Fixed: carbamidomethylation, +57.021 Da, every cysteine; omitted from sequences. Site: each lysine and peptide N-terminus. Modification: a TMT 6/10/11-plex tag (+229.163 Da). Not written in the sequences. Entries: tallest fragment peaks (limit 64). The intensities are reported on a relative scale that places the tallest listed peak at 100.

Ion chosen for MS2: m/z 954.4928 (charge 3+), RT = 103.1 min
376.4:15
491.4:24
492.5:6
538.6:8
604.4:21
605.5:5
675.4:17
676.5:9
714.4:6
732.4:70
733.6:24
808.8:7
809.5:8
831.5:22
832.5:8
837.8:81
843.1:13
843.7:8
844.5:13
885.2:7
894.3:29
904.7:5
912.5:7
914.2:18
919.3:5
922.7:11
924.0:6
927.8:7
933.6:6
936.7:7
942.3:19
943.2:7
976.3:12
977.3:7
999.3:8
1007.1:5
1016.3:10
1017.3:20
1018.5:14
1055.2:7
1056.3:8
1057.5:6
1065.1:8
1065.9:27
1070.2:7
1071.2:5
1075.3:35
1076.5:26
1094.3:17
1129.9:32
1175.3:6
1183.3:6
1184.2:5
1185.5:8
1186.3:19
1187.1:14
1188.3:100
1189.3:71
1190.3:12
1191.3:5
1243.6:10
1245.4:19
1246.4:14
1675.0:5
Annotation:
| m/z | ion |
|---|---|
| 376.4 | y1 |
| 491.4 | y2 |
| 492.5 | y2 isotope |
| 604.4 | y3 |
| 605.5 | y3 isotope |
| 675.4 | y4 |
| 676.5 | y4 isotope |
| 714.4 | y5-H2O |
| 732.4 | y5 |
| 733.6 | y5 isotope |
| 808.8 | y14(2+) |
| 831.5 | y6 |
| 832.5 | y6 isotope |
| 837.8 | y15(2+) |
| 885.2 | y16-H2O(2+) |
| 894.3 | y16(2+) |
| 914.2 | b16-H2O(2+) |
| 922.7 | b16(2+) |
| 976.3 | b7 |
| 977.3 | b7 isotope |
| 1007.1 | b18-H2O(2+) |
| 1016.3 | b18(2+) |
| 1017.3 | y8 |
| 1065.9 | b19(2+) |
| 1075.3 | b8 |
| 1076.5 | b8 isotope |
| 1094.3 | b20(2+) |
| 1129.9 | b21(2+) |
| 1186.3 | b22(2+) |
| 1188.3 | b9 |
| 1189.3 | b9 isotope |
| 1243.6 | b23(2+) or y23(2+) |
| 1245.4 | b10 |
| 1246.4 | b10 isotope |
First choice: M[Oxidation]LGEDGQVIGPSQESAGEVGALDK
Chance of being right: 99%
Monoisotopic mass: 2860.4530 Da
Precursor mass error: +1.2 ppm
Intensity explained: 77%
Backbone bonds with an ion: 11 of 23
Taxon: Homo sapiens
Observed mass: 2860.457 Da
Order taken from the database: M1-Q7, P11-A16, G17-E18

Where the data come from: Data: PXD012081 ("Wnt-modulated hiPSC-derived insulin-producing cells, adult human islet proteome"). Derived from Homo sapiens. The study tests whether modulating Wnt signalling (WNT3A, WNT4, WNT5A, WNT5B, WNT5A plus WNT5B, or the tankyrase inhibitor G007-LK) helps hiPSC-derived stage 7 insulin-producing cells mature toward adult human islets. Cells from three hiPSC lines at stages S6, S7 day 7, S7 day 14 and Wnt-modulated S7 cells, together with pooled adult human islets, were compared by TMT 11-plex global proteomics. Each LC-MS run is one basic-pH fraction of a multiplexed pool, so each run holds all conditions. The sample: run type: fraction series; material: hiPSC-derived pancreatic endocrine cells and adult pancreatic islets (mixed in TMT pool); extract: basic pH reversed-phase peptide fraction. The protease used was trypsin. Measured on Orbitrap Fusion (CID). Fragment masses are of low resolution, good to about 0.5 m/z.